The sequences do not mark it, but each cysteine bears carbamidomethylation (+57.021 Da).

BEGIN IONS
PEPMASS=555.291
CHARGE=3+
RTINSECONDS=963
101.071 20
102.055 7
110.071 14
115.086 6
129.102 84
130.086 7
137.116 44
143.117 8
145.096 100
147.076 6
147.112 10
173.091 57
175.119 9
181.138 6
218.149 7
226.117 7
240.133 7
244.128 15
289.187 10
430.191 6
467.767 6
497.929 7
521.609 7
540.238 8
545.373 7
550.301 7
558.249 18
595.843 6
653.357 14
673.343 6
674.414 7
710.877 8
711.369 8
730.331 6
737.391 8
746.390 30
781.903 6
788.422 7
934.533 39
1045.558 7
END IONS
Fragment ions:
- 147.112: y1
- 218.149: y2
- 289.187: y3
- 145.096: y3++
- 545.373: y5
- 674.414: y6
- 934.533: y8
- 467.767: y8++
- 595.843: y10++
- 653.357: y11++
- 710.877: y12++
- 746.390: y13++
- 497.929: y13+++
- 781.903: y14++
- 521.609: y14+++
- 173.091: b2
- 244.128: b3
- 730.331: b7
- 129.102: y1-H2O
- 130.086: y1-NH3
- 1045.558: y9-NH3
- 737.391: y13-H2O++
- 226.117: b3-H2O
- 430.191: int(ADDK)
- 101.071: immonium Q
- 102.055: immonium E
Potential peptides:
- TAADDKQPYEKKAAK (99%)
Formula: C72H118N20O25
Theoretical neutral mass: 1662.8577 Da
Cleavages seen: 11 of 14
From protein: High mobility group protein B1 (HMGB1, P09429)
Stretches of unproven order: K6-Q7, P8-Y9

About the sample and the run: Biological source: Homo sapiens. The fragments were produced by HCD.